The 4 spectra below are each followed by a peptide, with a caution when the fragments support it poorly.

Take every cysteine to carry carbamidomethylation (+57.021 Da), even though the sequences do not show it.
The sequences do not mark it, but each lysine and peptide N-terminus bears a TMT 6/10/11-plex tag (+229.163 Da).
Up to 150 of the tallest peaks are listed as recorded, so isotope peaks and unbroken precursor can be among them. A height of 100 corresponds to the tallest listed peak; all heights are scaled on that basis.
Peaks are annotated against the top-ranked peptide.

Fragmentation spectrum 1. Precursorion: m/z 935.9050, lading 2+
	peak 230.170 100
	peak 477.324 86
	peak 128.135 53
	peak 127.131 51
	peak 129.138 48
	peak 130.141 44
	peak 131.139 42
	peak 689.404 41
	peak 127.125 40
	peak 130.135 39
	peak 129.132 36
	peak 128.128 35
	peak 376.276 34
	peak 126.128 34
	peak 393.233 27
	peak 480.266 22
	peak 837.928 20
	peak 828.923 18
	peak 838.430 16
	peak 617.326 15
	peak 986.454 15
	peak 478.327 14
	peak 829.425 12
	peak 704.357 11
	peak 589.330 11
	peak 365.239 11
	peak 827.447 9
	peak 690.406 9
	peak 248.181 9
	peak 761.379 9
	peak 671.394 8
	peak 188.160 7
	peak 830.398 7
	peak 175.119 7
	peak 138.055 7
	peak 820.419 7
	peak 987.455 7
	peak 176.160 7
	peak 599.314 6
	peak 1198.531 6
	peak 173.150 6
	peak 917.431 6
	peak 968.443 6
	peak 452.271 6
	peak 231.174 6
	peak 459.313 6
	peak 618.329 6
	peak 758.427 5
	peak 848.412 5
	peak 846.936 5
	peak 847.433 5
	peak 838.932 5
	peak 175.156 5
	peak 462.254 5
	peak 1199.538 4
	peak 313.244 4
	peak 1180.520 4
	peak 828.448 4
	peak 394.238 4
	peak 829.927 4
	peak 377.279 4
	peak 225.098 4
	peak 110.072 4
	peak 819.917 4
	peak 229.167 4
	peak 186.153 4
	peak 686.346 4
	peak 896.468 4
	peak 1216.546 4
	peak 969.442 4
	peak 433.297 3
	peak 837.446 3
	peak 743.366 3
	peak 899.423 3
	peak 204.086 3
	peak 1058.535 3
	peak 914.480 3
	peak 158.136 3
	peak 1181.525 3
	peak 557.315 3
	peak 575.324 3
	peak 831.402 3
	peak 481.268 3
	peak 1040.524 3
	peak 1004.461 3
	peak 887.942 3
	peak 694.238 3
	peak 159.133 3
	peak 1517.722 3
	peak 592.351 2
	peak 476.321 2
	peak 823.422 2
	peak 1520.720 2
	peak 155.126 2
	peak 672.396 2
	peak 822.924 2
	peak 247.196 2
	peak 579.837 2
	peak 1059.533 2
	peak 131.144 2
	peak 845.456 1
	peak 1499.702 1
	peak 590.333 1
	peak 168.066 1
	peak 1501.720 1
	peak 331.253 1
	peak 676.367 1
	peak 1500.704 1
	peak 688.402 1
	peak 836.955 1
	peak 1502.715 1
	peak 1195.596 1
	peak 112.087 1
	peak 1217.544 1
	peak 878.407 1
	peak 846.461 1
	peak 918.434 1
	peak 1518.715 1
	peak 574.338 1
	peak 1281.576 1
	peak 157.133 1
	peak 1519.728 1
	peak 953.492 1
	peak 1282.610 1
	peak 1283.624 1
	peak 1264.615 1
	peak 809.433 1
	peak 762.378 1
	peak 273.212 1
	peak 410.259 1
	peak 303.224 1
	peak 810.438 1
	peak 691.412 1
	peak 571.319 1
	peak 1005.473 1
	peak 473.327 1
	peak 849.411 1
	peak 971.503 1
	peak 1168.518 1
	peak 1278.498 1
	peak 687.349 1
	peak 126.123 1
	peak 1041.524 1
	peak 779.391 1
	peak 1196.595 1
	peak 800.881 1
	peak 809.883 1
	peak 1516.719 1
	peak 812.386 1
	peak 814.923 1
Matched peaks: immonium H at 110.072, reporter ion at 126.123, reporter ion at 126.128, reporter ion at 127.125, reporter ion at 127.131, reporter ion at 128.128, reporter ion at 128.135, reporter ion at 129.132, reporter ion at 129.138, reporter ion at 130.135, reporter ion at 130.141, reporter ion at 131.139, reporter ion at 131.144, internal-SH at 225.098, tag ion at 230.170, tag ion M+1 at 231.174, a1 at 365.239, y1 at 376.276, y1 M+1 at 377.279, b1 at 393.233, b1 M+1 at 394.238, a2 at 452.271, y2-18 at 459.313, b2-18 at 462.254, y2 at 477.324, y2 M+1 at 478.327, b2 at 480.266, b2 M+1 at 481.268, y3-18 at 574.338, y3-17 at 575.324, a3 at 589.330, a3 M+1 at 590.333, y3 at 592.351, b3-18 at 599.314, b3 at 617.326, b3 M+1 at 618.329, y4-18 at 671.394, y4-18 M+1 at 672.396, a4 at 676.367, b4-18 at 686.346, b4-18 M+1 at 687.349, y4 at 689.404, y4 M+1 at 690.406, y4 M+2 at 691.412, b4 at 704.357, b5-18 at 743.366, y5-98 at 758.427, b5 at 761.379, b5 M+1 at 762.378, b6-98 at 830.398, b6-98 M+1 at 831.402, y6-98 at 845.456, y6-98 M+1 at 846.461, b7-98 at 917.431, b7-98 M+1 at 918.434
Sequence: YSHSGS(ph)SS(ph)PDTK
Estimated probability: 55%
Close rivals: YSHSGSS(ph)S(ph)PDTK, 40%

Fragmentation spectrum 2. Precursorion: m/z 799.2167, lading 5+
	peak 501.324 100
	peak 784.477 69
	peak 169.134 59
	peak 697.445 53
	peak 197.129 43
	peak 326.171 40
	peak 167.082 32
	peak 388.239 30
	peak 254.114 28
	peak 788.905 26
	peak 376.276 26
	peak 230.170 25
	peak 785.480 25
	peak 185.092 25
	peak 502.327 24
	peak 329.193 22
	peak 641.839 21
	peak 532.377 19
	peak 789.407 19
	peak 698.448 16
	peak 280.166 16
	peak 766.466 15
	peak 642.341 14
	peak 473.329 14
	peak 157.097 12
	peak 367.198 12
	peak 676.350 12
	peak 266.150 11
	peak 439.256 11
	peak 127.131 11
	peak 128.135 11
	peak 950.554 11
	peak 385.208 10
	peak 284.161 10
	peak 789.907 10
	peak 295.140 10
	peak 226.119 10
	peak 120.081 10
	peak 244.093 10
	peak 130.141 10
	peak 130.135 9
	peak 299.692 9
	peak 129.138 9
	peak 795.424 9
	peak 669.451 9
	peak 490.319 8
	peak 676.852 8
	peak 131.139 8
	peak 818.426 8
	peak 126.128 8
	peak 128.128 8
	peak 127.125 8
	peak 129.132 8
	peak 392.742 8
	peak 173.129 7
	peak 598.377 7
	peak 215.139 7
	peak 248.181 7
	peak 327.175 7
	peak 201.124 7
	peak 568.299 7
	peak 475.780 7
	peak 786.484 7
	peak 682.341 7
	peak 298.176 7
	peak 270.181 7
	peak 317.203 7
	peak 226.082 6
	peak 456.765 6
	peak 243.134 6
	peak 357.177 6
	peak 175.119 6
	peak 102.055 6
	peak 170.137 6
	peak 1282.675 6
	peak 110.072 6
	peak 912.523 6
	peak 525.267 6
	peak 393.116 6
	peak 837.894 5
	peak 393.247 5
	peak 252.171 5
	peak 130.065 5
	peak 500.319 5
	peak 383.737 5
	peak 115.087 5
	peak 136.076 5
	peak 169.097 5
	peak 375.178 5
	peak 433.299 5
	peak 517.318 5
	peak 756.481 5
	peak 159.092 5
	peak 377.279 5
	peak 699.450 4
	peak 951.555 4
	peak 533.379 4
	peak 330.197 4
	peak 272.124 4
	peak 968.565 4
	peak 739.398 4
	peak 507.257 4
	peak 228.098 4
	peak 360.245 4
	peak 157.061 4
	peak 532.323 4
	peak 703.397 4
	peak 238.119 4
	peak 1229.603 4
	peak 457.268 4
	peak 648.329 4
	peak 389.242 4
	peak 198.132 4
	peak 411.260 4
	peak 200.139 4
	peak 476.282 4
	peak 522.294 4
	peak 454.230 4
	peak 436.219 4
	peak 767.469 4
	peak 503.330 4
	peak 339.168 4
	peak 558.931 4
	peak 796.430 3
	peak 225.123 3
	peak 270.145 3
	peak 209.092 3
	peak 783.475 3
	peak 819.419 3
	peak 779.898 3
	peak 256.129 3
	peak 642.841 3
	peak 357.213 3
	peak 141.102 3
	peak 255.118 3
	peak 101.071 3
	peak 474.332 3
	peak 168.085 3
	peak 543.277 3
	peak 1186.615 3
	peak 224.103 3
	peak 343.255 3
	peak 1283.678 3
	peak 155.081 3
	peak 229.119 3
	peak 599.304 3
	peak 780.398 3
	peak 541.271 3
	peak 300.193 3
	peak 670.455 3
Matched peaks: -
Sequence: unassigned

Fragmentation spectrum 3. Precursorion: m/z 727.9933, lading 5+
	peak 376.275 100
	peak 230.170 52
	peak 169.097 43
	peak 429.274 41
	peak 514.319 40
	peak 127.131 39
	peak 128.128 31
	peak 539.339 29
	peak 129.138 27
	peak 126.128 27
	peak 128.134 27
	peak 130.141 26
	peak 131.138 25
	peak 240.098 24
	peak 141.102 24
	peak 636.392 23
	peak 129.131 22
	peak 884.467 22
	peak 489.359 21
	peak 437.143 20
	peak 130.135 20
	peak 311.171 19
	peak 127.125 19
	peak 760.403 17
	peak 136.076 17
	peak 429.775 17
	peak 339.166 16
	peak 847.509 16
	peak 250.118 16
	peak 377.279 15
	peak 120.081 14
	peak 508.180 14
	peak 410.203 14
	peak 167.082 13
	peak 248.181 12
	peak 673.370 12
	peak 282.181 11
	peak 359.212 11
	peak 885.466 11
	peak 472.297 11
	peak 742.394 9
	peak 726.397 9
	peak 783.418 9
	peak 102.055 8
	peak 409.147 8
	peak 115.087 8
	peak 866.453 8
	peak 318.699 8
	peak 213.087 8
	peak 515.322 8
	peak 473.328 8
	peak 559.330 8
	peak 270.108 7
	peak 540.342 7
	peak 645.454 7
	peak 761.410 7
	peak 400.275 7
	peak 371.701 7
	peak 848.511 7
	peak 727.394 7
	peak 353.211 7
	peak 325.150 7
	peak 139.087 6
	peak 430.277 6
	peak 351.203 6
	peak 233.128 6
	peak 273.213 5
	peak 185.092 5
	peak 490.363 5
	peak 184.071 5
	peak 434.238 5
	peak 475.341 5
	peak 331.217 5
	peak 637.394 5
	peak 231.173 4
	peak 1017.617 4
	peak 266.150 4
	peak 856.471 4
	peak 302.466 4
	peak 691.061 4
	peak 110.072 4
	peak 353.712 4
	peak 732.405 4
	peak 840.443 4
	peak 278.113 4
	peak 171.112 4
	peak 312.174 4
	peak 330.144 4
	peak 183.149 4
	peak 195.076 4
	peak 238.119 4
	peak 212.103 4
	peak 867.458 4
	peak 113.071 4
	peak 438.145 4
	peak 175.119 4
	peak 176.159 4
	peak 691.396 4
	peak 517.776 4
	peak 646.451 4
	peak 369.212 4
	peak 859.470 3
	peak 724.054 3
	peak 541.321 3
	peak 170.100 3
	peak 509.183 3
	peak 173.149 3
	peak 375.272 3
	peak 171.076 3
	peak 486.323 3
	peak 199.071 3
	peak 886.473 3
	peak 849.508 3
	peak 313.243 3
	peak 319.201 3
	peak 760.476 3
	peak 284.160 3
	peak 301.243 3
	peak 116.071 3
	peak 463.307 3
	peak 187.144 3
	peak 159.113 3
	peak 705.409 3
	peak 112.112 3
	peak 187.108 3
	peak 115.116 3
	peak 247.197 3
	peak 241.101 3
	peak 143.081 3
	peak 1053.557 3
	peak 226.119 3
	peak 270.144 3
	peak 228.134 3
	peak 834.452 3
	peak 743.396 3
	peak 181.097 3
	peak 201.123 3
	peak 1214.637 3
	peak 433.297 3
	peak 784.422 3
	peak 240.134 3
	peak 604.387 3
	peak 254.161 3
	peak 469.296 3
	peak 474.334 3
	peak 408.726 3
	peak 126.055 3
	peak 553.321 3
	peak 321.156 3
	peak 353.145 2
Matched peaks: -
Sequence: unidentified

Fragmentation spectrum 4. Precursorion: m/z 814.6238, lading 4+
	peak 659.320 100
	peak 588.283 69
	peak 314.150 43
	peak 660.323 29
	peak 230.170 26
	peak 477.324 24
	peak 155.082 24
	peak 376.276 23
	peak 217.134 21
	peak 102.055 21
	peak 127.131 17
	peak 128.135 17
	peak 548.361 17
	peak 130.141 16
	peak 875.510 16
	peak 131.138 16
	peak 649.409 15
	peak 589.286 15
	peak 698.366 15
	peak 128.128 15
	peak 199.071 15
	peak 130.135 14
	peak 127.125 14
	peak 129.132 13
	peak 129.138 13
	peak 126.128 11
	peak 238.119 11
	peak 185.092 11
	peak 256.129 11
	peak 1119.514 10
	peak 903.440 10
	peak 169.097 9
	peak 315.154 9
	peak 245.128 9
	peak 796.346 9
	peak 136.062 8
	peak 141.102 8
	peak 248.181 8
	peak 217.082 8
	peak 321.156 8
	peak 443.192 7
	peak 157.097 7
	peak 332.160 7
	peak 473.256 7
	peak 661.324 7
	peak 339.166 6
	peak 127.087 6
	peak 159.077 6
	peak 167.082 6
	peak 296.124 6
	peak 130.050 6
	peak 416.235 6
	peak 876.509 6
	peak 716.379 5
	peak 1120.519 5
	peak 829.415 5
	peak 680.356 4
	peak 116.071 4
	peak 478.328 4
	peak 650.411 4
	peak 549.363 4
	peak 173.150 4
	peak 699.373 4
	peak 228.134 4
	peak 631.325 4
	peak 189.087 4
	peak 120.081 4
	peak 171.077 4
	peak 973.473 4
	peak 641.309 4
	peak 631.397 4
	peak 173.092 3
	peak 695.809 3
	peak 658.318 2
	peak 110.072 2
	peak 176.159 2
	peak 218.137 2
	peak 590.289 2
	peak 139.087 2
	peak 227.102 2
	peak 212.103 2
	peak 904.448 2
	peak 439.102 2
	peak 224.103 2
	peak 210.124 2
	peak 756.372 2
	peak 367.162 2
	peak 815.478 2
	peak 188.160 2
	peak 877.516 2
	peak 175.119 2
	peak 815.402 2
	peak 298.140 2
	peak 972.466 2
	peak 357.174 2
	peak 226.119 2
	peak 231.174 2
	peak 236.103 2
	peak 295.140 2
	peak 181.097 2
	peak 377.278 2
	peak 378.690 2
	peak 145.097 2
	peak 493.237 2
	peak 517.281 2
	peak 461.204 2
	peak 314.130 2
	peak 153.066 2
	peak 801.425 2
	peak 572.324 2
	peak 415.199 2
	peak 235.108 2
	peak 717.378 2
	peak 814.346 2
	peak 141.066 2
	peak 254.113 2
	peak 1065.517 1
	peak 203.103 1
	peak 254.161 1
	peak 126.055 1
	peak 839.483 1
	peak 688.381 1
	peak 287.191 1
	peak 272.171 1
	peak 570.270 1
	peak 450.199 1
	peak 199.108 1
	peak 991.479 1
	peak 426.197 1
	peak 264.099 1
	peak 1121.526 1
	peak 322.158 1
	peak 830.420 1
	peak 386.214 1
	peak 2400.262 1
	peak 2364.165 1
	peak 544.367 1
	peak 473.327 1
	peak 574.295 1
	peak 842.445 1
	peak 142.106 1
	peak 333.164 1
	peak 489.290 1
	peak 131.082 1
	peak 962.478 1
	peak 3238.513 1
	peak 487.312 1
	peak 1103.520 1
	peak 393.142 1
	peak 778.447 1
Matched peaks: -
Sequence: unknown

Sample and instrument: In terms of species, the sample is from Homo sapiens. Cells digested with trypsin, TMT-labelled, phosphopeptide-enriched and fractionated; LC-MS/MS on a Q Exactive. The spectra were recorded on Q Exactive.